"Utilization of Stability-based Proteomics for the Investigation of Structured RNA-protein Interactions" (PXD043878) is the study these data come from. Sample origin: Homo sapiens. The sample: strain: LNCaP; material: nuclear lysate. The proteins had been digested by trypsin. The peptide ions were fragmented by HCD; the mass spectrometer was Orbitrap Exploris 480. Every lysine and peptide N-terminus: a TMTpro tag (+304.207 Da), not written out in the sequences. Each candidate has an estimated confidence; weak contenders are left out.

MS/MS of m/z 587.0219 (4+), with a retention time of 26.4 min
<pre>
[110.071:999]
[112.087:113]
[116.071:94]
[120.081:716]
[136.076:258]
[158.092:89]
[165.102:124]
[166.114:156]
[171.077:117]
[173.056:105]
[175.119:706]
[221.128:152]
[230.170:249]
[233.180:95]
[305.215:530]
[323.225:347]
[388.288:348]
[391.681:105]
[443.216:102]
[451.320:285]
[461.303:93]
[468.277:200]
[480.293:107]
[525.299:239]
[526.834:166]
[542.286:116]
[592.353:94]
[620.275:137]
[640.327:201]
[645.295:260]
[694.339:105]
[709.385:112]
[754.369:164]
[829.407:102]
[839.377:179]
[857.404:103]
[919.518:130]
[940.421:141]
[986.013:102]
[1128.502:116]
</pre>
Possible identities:
* YGDGGSTFQSTTGHCVHMR (secure)
Modified residues: only the fixed ones | Molecular formula: C92[13C]7H150N28[15N]2O32S2 | Calculated monoisotopic mass: 2344.0649 Da | Precursor mass error: -2.7 ppm | Intensity explained: 64% | Cleavages seen: 12 of 18 | Protein: Heterogeneous nuclear ribonucleoprotein H (HNRNPH1, P31943) | Protein positions: 276-294 | Residues the ladder does not order: S6-Q9, S10-T11, H17-M18
Interpreted peaks: 110.071 = imm H, 112.087 = imm R-NH3, 120.081 = imm F, 136.076 = imm Y, 158.092 = y1-NH3, 173.056 = int(GD), 175.119 = y1, 305.215 = intact tag, 391.681 = y6^2, 443.216 = y3, 468.277 = b1, 525.299 = b2, 542.286 = y4, 620.275 = y11-NH3^2, 640.327 = b3, 645.295 = y5, 754.369 = b5, 839.377 = y7, 940.421 = y8, 1128.502 = y10